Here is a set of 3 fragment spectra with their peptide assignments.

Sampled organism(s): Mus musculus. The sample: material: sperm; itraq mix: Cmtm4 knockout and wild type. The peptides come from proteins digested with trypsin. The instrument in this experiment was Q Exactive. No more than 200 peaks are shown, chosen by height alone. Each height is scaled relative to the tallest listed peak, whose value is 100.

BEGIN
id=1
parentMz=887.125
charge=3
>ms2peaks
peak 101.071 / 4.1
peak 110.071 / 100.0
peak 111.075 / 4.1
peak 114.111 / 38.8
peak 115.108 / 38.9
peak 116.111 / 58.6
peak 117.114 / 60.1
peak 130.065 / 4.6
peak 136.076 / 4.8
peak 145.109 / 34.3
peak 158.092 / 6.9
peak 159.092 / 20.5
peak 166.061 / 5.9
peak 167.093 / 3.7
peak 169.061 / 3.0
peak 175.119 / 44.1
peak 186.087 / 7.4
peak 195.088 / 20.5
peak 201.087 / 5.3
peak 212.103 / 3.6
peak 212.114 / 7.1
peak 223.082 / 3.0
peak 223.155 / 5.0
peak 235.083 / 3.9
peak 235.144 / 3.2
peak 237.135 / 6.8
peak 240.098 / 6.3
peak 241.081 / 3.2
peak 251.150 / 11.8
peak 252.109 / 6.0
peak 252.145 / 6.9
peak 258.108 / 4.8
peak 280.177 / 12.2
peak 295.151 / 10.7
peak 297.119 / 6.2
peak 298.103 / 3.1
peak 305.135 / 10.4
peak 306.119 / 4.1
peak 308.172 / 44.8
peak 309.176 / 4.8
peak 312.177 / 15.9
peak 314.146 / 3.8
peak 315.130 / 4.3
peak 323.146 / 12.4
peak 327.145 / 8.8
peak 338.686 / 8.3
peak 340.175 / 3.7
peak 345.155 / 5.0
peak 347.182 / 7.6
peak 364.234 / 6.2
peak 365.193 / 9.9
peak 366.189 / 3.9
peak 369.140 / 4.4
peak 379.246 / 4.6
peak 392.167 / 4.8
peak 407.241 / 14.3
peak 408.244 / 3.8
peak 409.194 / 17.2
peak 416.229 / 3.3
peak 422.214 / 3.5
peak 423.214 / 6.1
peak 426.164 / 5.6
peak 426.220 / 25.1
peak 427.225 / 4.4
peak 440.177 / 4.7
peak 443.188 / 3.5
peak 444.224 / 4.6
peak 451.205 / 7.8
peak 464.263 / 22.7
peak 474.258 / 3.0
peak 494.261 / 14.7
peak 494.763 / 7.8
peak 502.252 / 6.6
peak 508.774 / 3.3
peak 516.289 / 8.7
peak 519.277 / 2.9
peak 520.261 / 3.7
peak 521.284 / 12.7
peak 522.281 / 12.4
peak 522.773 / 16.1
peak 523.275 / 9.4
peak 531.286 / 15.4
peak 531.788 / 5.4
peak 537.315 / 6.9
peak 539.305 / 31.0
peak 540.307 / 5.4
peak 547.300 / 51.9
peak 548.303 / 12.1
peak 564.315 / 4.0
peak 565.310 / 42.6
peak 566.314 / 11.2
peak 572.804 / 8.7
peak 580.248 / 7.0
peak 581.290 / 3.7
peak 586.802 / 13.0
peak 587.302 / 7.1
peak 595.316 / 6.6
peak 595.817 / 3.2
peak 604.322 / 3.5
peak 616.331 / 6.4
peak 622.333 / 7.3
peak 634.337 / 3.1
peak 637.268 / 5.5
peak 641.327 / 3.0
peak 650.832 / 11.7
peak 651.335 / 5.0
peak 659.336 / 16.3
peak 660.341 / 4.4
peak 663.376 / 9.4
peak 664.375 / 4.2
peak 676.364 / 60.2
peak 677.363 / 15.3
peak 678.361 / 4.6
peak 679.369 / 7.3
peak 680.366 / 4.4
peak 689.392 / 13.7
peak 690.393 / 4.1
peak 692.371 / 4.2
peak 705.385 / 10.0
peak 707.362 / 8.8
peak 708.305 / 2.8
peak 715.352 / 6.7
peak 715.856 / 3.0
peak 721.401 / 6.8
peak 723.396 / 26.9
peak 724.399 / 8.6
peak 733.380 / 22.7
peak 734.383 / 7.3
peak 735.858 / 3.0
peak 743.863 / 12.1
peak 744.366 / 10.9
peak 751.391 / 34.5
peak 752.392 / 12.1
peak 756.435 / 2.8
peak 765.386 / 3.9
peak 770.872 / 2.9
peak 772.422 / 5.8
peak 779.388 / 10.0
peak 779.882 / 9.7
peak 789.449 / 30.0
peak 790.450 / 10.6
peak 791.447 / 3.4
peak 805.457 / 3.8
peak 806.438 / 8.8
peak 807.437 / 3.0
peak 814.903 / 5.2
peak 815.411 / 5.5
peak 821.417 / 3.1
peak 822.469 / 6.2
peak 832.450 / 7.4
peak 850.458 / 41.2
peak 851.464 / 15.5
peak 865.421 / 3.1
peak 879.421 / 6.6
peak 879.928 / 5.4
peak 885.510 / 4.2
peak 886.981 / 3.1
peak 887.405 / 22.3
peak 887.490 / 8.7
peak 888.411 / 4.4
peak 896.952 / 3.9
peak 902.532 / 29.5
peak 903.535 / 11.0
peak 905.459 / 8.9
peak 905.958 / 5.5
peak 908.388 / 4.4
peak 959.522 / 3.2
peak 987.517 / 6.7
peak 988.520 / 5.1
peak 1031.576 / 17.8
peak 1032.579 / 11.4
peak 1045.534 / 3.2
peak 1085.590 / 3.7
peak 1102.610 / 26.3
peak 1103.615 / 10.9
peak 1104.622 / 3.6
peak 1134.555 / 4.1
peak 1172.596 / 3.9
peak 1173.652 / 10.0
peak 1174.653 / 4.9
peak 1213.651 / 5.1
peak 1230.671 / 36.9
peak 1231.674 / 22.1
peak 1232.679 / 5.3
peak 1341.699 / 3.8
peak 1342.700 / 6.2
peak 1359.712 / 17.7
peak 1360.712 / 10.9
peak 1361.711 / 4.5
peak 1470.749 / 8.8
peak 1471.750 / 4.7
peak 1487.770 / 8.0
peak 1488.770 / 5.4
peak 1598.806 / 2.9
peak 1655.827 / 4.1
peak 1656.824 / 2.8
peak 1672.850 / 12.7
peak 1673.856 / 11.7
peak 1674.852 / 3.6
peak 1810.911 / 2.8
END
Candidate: [+144.1021]-YVGTWVHGQQEGAAELIHLNHR (confidence 99%)
Molecular formula: C116[13C]3H179N36[15N]O33
Share of listed intensity explained: 83%
Cleavages seen: 21 of 21
Source protein: Radial spoke head 1 homolog (Rsph1, Q8VIG3)
Position in protein: 137-158
Observed mass: 2658.353 Da
Marked peaks:
  101.071 imm. Q
  110.071 imm. H
  111.075 imm. H+i
  114.111 reporter
  115.108 reporter
  116.111 reporter
  117.114 reporter
  136.076 imm. Y
  145.109 intact tag
  158.092 y1-NH3
  159.092 imm. W
  167.093 internal HG-CO
  175.119 y1
  186.087 internal GQ
  195.088 internal HG
  201.087 internal AE
  223.155 internal IH-CO
  237.135 internal VH
  240.098 internal QE-H2O
  251.150 internal IH
  252.109 internal NH
  258.108 internal QE
  280.177 a1
  295.151 y2-NH3
  297.119 internal QEG-H2O
  308.172 b1
  309.176 b1+i
  312.177 y2
  314.146 internal GQQ
  315.130 internal QEG
  323.146 internal HGQ
  327.145 internal GTW-H2O
  338.686 y5^2
  345.155 internal GTW
  364.234 internal LIH
  365.193 internal HLN
  379.246 a2
  407.241 b2
  408.244 b2+i
  409.194 y3-NH3
  422.214 internal VHGQ
  423.214 internal WVH
  426.220 y3
  427.225 y3+i
  443.188 internal GQQE
  444.224 internal VGTW
  451.205 internal HGQQ
  464.263 b3
  494.261 b7^2
  494.763 b7^2+i
  502.252 internal HLNH
  516.289 y8^2
  522.281 y4-NH3
  522.773 b8^2
  523.275 b8^2+i
  537.315 a4
  539.305 y4
  540.307 y4+i
  547.300 b4-H2O
  548.303 b4-H2O+i
  565.310 b4
  566.314 b4+i
  586.802 b9^2
  587.302 b9^2+i
  650.832 b10^2
  651.335 b10^2+i
  659.336 y5-NH3
  660.341 y5-NH3+i
  676.364 y5
  677.363 y5+i
  678.361 y5+2i
  715.352 b11^2
  715.856 b11^2+i
  723.396 a5
  724.399 a5+i
  733.380 b5-H2O
  734.383 b5-H2O+i
  743.863 b12^2
  744.366 b12^2+i
  751.391 b5
  752.392 b5+i
  770.872 b13-NH3^2
  772.422 y6-NH3
  779.388 b13^2
  789.449 y6
  790.450 y6+i
  791.447 y6+2i
  814.903 b14^2
  815.411 b14^2+i
  822.469 a6
  832.450 b6-H2O
  850.458 b6
  851.464 b6+i
  879.421 b15^2
  879.928 b15^2+i
  885.510 y7-NH3
  896.952 y16-NH3^2
  902.532 y7
  903.535 y7+i
  905.459 y16^2
  905.958 y16^2+i
  959.522 a7
  987.517 b7
  988.520 b7+i
  1031.576 y8
  1032.579 y8+i
  1085.590 y9-NH3
  1102.610 y9
  1103.615 y9+i
  1104.622 y9+2i
  1172.596 b9
  1173.652 y10
  1174.653 y10+i
  1213.651 y11-NH3
  1230.671 y11
  1231.674 y11+i
  1232.679 y11+2i
  1341.699 y12-H2O
  1342.700 y12-H2O+i
  1359.712 y12
  1360.712 y12+i
  1361.711 y12+2i
  1470.749 y13-NH3
  1471.750 y13-NH3+i
  1487.770 y13
  1488.770 y13+i
  1598.806 y14-NH3
  1655.827 y15-NH3
  1656.824 y15-NH3+i
  1672.850 y15
  1673.856 y15+i
  1674.852 y15+2i

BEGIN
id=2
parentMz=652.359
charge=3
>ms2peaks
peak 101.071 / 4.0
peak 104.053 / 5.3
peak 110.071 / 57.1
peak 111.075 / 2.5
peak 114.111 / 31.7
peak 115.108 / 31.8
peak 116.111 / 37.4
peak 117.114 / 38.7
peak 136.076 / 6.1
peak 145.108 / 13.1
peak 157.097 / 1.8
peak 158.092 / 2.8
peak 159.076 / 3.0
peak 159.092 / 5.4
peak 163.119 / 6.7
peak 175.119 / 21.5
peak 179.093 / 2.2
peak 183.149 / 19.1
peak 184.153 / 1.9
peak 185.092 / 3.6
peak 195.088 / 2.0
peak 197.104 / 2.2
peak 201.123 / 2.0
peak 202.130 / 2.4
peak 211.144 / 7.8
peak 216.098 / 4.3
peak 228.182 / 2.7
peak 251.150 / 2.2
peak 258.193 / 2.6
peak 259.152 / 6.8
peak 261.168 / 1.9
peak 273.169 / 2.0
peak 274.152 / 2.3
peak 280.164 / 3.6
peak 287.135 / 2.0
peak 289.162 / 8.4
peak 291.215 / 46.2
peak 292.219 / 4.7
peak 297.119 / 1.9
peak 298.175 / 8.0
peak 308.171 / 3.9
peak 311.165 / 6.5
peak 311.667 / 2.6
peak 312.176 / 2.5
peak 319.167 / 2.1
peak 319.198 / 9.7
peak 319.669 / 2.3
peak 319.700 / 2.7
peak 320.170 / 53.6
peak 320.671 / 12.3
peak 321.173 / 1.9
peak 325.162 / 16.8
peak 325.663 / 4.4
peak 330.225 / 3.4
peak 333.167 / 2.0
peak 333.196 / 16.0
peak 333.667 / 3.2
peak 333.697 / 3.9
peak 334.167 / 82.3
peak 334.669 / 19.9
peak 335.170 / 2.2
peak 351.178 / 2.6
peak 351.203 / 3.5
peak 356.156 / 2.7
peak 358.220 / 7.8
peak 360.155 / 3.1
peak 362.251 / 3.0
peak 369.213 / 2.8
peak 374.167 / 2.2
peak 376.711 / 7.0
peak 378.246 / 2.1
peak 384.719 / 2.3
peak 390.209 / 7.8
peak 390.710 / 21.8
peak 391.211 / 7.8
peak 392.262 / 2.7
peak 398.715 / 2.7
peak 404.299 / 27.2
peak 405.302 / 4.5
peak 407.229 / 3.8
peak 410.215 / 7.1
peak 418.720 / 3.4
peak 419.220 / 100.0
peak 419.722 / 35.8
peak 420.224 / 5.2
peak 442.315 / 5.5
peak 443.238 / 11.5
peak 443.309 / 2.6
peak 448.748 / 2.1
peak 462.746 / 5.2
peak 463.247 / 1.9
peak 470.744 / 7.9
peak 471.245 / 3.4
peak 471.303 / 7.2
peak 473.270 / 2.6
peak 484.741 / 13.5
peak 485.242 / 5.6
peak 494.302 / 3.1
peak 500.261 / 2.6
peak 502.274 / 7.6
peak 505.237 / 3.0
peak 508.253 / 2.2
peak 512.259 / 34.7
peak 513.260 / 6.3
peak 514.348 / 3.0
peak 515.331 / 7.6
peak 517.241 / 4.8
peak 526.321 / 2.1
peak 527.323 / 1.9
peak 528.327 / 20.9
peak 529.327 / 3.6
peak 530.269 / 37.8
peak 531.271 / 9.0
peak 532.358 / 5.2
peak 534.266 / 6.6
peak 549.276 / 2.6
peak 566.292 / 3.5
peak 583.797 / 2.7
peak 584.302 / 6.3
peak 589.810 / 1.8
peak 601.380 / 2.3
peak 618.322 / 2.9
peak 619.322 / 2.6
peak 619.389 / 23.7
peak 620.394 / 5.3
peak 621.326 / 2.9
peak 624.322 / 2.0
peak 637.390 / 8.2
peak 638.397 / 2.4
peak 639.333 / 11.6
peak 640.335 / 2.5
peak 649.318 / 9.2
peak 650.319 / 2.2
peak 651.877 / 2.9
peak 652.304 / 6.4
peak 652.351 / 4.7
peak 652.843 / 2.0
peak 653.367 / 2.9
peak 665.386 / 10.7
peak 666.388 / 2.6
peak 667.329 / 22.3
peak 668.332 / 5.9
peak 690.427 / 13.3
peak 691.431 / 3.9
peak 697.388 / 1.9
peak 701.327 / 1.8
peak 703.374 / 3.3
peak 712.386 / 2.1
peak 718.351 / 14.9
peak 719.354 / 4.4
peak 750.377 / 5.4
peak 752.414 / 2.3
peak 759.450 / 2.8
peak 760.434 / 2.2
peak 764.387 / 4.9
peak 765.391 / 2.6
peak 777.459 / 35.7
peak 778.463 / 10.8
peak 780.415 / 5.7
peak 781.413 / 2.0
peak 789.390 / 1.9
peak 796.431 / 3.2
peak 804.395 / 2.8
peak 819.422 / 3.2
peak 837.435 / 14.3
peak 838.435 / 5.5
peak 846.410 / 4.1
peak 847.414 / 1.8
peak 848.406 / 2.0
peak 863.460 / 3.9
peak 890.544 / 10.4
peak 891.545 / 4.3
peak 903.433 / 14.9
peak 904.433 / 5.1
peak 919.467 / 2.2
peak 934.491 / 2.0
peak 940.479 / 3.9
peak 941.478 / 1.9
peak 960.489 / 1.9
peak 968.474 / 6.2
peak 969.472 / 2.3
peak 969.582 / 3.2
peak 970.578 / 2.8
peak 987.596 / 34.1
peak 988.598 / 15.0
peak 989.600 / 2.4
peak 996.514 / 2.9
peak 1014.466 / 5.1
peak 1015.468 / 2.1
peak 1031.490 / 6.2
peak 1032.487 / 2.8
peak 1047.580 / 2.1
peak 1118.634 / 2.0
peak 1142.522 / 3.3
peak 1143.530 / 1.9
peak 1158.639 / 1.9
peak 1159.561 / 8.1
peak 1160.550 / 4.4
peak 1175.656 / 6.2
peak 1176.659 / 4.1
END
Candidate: [+144.1021]-GSPGSHLGMPLSASQIK[+144.1021] (confidence 99%)
Molecular formula: C79[13C]6H143N23[15N]2O25S
Share of listed intensity explained: 69%
Cleavages seen: 15 of 16
Source protein: Lymphocyte antigen 6 complex locus protein G5b (Ly6g5b, Q8K1T4)
Position in protein: 118-134
Observed mass: 1954.055 Da
Marked peaks:
  101.071 imm. Q
  104.053 imm. M
  110.071 imm. H
  111.075 imm. H+i
  114.111 reporter
  115.108 reporter
  116.111 reporter
  117.114 reporter
  145.108 intact tag
  157.097 internal SP-CO
  159.076 internal SA
  183.149 internal PL-CO
  184.153 internal PL-CO+i
  185.092 internal SP
  201.123 internal LS
  202.130 b1
  211.144 internal PL
  216.098 internal SQ
  251.150 internal HL
  261.168 a2
  280.164 internal PLS-H2O
  287.135 internal ASQ
  289.162 b2
  291.215 y1
  292.219 y1+i
  298.175 internal PLS
  308.171 internal HLG
  325.162 b6-H2O^2
  325.663 b6-H2O^2+i
  334.167 b6^2
  334.669 b6^2+i
  335.170 b6^2+2i
  358.220 a3
  369.213 internal PLSA
  374.167 internal SASQ
  390.710 b7^2
  391.211 b7^2+i
  404.299 y2
  405.302 y2+i
  410.215 b8-H2O^2
  419.220 b8^2
  419.722 b8^2+i
  420.224 b8^2+2i
  443.238 b4
  484.741 b9^2
  485.242 b9^2+i
  494.302 y8^2
  502.274 a5
  512.259 b5-H2O
  513.260 b5-H2O+i
  514.348 y3-H2O
  515.331 y3-NH3
  530.269 b5
  531.271 b5+i
  532.358 y3
  549.276 internal PGSHLG
  584.302 internal PLSASQ
  589.810 b11^2
  601.380 y4-H2O
  619.389 y4
  620.394 y4+i
  624.322 b12-H2O^2
  639.333 a6
  640.335 a6+i
  649.318 b6-H2O
  650.319 b6-H2O+i
  667.329 b6
  668.332 b6+i
  690.427 y5
  691.431 y5+i
  752.414 a7
  759.450 y6-H2O
  760.434 y6-NH3
  777.459 y6
  778.463 y6+i
  780.415 b7
  781.413 b7+i
  819.422 b8-H2O
  837.435 b8
  838.435 b8+i
  890.544 y7
  891.545 y7+i
  940.479 a9
  941.478 a9+i
  968.474 b9
  969.472 b9+i
  969.582 y8-H2O
  970.578 y8-H2O+i
  987.596 y8
  988.598 y8+i
  989.600 y8+2i
  1118.634 y9
  1158.639 y10-NH3
  1175.656 y10
  1176.659 y10+i

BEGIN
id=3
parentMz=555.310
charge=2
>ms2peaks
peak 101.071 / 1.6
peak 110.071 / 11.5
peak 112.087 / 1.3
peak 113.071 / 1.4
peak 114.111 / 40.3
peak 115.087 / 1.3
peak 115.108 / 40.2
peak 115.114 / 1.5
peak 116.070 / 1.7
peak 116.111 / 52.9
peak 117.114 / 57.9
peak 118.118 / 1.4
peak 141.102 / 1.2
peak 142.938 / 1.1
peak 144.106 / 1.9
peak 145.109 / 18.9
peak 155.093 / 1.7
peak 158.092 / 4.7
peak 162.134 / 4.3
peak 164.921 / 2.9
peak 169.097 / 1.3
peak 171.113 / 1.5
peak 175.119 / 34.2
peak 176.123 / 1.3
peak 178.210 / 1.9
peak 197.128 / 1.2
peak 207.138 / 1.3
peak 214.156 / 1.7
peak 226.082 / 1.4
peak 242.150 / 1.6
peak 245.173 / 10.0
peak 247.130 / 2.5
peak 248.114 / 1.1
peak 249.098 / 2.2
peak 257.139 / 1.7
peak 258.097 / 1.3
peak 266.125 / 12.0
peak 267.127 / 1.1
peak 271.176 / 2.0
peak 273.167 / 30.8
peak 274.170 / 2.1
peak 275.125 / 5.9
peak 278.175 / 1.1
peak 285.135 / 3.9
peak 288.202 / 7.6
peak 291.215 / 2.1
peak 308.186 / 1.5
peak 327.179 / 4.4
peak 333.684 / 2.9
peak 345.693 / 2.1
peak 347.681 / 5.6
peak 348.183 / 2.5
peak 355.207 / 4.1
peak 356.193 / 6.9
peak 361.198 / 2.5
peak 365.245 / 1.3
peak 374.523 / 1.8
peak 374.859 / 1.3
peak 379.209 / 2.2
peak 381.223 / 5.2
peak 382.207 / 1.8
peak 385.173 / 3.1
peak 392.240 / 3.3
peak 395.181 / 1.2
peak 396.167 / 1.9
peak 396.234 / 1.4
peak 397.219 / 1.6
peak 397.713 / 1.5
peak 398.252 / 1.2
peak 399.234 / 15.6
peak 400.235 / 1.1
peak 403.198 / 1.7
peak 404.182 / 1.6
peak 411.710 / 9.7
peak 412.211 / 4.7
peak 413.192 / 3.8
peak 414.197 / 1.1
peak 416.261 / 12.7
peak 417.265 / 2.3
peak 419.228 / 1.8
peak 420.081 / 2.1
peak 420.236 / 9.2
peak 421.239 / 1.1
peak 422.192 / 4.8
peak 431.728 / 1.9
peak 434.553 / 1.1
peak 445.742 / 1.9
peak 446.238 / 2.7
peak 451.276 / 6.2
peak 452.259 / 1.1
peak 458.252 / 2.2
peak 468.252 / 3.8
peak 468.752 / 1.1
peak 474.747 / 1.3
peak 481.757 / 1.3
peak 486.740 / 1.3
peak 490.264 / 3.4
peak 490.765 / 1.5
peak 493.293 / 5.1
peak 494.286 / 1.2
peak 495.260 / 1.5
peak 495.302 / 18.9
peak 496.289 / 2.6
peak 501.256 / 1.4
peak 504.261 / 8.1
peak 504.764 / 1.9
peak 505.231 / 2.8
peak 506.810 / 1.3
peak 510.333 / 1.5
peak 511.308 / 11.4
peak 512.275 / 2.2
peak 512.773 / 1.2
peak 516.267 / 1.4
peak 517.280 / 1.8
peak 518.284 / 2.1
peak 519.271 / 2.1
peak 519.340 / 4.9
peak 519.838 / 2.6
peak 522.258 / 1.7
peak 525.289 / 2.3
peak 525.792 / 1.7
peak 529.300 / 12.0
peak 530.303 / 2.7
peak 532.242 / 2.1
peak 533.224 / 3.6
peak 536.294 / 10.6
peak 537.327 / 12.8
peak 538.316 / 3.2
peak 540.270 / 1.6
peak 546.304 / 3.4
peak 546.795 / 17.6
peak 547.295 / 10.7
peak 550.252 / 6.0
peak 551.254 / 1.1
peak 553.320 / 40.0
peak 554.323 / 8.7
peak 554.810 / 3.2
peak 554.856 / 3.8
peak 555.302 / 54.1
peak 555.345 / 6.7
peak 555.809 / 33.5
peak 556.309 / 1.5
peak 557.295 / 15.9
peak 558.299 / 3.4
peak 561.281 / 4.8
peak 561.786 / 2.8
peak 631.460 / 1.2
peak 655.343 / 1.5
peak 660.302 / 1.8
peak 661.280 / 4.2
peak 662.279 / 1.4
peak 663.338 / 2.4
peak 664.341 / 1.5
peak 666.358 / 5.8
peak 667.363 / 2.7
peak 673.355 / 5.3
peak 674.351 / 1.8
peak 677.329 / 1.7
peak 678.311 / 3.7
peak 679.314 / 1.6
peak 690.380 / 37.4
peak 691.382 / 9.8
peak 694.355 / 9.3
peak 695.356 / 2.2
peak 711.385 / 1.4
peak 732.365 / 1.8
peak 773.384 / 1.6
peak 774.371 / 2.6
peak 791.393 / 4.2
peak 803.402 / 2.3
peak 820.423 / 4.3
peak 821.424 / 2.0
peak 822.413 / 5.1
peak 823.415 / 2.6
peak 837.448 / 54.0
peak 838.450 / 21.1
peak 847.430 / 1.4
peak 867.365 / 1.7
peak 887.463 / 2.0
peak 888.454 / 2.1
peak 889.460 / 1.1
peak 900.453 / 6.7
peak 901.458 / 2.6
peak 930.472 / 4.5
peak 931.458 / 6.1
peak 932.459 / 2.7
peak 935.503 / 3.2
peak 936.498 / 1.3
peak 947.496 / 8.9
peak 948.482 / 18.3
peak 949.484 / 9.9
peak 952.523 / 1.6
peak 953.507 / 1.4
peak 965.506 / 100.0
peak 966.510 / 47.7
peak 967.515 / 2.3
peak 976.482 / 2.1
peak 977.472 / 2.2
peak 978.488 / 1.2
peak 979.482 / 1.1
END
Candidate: [+144.1021]-QFHHQLR (confidence 99%)
Molecular formula: C47[13C]3H76N17[15N]O11
Share of listed intensity explained: 56%
Cleavages seen: 6 of 6
Source protein: Eukaryotic translation initiation factor 3 subunit C (Eif3c, Q8R1B4)
Position in protein: 711-717
Observed mass: 1108.605 Da
Marked peaks:
  101.071 imm. Q
  110.071 imm. H
  112.087 imm. R-NH3
  114.111 reporter
  115.108 reporter
  115.114 reporter
  116.111 reporter
  117.114 reporter
  118.118 reporter+i
  145.109 intact tag
  158.092 y1-NH3
  175.119 y1
  176.123 y1+i
  214.156 internal QL-CO
  242.150 internal QL
  245.173 a1
  247.130 internal HH-CO
  257.139 internal FH-CO
  266.125 internal HQ
  267.127 internal HQ+i
  271.176 y2-NH3
  273.167 b1
  274.170 b1+i
  275.125 internal HH
  285.135 internal FH
  288.202 y2
  345.693 y5^2
  347.681 b4^2
  348.183 b4^2+i
  379.209 internal HQL
  392.240 a2
  398.252 y3-H2O
  399.234 y3-NH3
  400.235 y3-NH3+i
  403.198 b5-NH3^2
  411.710 b5^2
  412.211 b5^2+i
  416.261 y3
  417.265 y3+i
  419.228 y6^2
  420.236 b2
  421.239 b2+i
  422.192 internal FHH
  468.252 b6^2
  468.752 b6^2+i
  516.267 internal HHQL
  529.300 a3
  530.303 a3+i
  536.294 y4-NH3
  540.270 b3-NH3
  546.304 p-H2O^2
  546.795 p-NH3^2
  547.295 p-NH3^2+i
  550.252 internal FHHQ
  551.254 internal FHHQ+i
  553.320 y4
  554.323 y4+i
  557.295 b3
  558.299 b3+i
  666.358 a4
  667.363 a4+i
  673.355 y5-NH3
  677.329 b4-NH3
  690.380 y5
  691.382 y5+i
  694.355 b4
  695.356 b4+i
  820.423 y6-NH3
  821.424 y6-NH3+i
  822.413 b5
  823.415 b5+i
  837.448 y6
  838.450 y6+i
  935.503 b6
  936.498 b6+i